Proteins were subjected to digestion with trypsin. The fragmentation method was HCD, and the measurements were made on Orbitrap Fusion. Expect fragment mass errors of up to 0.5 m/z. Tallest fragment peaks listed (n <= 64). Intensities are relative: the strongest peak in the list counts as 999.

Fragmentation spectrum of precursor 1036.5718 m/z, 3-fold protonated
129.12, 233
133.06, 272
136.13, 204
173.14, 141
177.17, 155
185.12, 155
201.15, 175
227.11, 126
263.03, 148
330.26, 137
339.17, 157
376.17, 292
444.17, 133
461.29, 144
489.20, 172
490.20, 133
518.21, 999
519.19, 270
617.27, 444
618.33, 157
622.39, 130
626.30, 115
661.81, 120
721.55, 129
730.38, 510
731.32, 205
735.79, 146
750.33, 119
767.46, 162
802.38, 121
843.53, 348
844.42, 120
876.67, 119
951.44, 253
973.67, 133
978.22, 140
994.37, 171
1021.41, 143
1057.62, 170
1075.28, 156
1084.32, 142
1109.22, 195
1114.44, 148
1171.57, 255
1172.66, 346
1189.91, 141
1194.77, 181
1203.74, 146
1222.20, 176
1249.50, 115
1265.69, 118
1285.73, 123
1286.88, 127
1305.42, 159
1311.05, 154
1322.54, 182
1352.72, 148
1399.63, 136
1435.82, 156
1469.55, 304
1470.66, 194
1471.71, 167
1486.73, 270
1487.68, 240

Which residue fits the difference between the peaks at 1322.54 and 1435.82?
The interval measures 113.28 and matches leucine or isoleucine (L/I), residue mass 113.08.

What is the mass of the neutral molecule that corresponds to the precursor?
3106.694 Da, found by subtracting 1.00728 from the m/z and multiplying the difference by 3.

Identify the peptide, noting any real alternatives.
* SIEPLKVALQDAGLSVSDINDVILVGGQTR: 0.99

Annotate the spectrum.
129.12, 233 ?
133.06, 272 ?
136.13, 204 ?
173.14, 141 a2
177.17, 155 ?
185.12, 155 ?
201.15, 175 b2
227.11, 126 ?
263.03, 148 ?
330.26, 137 b3
339.17, 157 ?
376.17, 292 ?
444.17, 133 y4-NH3
461.29, 144 y4
489.20, 172 ?
490.20, 133 ?
518.21, 999 y5
519.19, 270 y5 isotope
617.27, 444 y6
618.33, 157 y6 isotope
622.39, 130 ?
626.30, 115 ?
661.81, 120 b13++
721.55, 129 ?
730.38, 510 y7
731.32, 205 y7 isotope
735.79, 146 ?
750.33, 119 b7-NH3
767.46, 162 b7
802.38, 121 b16-H2O++
843.53, 348 y8
844.42, 120 y8 isotope
876.67, 119 ?
951.44, 253 b9
973.67, 133 ?
978.22, 140 ?
994.37, 171 ?
1021.41, 143 ?
1057.62, 170 y10
1075.28, 156 ?
1084.32, 142 ?
1109.22, 195 ?
1114.44, 148 ?
1171.57, 255 y11
1172.66, 346 ?
1189.91, 141 b23++
1194.77, 181 b11
1203.74, 146 ?
1222.20, 176 ?
1249.50, 115 ?
1265.69, 118 b12
1285.73, 123 ?
1286.88, 127 b25-H2O++
1305.42, 159 ?
1311.05, 154 ?
1322.54, 182 b13
1352.72, 148 b27++
1399.63, 136 y13
1435.82, 156 b14
1469.55, 304 ?
1470.66, 194 ?
1471.71, 167 ?
1486.73, 270 y14
1487.68, 240 y14 isotope

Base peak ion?
m/z 518.21 represents y5, namely the last 5 residues (GGQTR), charge 1+.

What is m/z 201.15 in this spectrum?
Peak m/z 201.15 -> b2: the first 2 residues (SI), charge 1+.

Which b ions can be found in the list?
b2, b3, b7, b9, b11, b12, b13, b14, b23 and b27.

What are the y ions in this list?
y4, y5, y6, y7, y8, y10, y11, y13 and y14.